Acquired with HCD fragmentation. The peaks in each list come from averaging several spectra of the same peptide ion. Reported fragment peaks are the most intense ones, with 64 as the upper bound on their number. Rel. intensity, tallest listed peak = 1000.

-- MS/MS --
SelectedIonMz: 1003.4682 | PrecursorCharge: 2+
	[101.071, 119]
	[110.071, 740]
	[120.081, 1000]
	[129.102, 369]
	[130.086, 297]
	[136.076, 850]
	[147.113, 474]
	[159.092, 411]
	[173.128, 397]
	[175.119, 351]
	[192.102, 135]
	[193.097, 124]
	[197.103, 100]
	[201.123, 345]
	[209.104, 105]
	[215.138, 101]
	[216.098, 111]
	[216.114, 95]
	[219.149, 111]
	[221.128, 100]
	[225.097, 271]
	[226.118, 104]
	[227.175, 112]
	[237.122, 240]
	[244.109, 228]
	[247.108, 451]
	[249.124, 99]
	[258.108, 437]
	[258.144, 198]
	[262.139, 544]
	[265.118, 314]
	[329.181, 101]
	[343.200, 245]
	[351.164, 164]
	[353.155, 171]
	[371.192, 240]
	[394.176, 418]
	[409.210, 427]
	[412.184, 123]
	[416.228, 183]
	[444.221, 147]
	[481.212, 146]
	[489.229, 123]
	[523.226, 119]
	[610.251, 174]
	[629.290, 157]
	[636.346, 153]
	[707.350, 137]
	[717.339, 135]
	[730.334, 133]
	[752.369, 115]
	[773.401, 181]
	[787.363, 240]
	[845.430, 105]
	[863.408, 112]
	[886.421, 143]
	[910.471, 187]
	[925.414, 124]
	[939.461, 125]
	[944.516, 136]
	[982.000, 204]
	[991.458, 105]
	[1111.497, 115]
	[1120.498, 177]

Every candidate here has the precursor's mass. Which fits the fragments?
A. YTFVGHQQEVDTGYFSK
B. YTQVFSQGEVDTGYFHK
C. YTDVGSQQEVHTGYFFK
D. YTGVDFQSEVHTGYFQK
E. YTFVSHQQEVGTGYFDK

Option E. Matching the b and y ions to the spectrum gives 5 for A, 3 for B, 2 for C, 2 for D and 12 for E.

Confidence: secure, 99%
Peaks accounted for:
101.071  imm. Q
110.071  imm. H
120.081  imm. F
129.102  y(1)-H2O
130.086  y(1)-NH3
136.076  imm. Y
147.113  y(1)
197.103  internal SH-CO
216.098  internal GTG
221.128  internal TF-CO
225.097  internal SH
237.122  a(2)
247.108  b(2)-H2O
249.124  internal TF
258.108  internal QE
258.144  internal VGT
262.139  y(2)
265.118  b(2)
353.155  internal SHQ
394.176  b(3)-H2O
409.210  y(3)
412.184  b(3)
481.212  internal SHQQ
523.226  internal HQQE
629.290  y(5)
717.339  b(6)-H2O
730.334  y(6)
787.363  y(7)
863.408  b(7)
886.421  y(8)
991.458  b(8)
1120.498  b(9)